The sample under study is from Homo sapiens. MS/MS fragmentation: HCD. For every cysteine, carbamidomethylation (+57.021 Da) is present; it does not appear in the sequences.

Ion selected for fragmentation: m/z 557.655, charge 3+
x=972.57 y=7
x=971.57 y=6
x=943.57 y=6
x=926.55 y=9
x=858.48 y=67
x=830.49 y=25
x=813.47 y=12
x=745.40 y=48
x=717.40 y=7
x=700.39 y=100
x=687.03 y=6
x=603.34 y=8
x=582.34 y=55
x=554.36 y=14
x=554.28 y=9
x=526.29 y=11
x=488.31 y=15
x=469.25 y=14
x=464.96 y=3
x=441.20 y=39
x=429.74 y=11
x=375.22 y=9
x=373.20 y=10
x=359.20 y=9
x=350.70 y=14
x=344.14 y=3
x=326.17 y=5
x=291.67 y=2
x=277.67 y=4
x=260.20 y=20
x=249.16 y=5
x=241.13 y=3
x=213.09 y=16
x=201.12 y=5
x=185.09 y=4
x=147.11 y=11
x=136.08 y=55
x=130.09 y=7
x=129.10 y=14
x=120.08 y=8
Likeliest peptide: TRPNIYLIPDIDLK
Reliability: high
Chemical formula: C77H127N19O22 | Calculated monoisotopic mass: 1669.9403 Da | Matched intensity: 90%
Assigned peaks:
ion	m/z
y1+	147.11
y2+	260.20
y3+	375.22
y4+	488.31
y5+	603.34
y6+	700.39
y6++	350.70
y7+	813.47
y8+	926.55
b4+	469.25
b5+	582.34
b5++	291.67
b6+	745.40
b6++	373.20
b7+	858.48
b7++	429.74
b8+	971.57
y1-H2O+	129.10
y1-NH3+	130.09
b2-NH3+	241.13
a6+	717.40
a7+	830.49
a8+	943.57
int(PD-CO)	185.09
int(PD)	213.09
int(IPD)	326.17
int(DID)	344.14
int(PDID)	441.20
int(PDIDL)	554.28
imm Y	136.08
b8+ M+1	972.57